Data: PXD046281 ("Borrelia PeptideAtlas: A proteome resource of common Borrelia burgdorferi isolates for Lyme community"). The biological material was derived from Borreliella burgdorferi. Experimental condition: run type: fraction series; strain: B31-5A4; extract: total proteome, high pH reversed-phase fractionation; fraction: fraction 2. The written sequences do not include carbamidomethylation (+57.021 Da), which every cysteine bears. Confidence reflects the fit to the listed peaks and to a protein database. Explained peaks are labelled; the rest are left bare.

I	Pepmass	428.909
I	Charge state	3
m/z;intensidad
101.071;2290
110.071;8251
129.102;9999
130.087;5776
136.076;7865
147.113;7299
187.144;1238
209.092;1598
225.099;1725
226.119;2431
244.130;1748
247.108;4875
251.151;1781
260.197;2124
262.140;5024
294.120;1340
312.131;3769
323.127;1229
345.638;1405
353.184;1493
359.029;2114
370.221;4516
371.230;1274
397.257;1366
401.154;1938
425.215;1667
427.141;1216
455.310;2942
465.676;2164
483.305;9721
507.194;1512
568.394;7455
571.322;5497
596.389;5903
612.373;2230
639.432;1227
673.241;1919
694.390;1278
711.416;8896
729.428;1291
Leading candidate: none found
Measured neutral mass: 1283.705 Da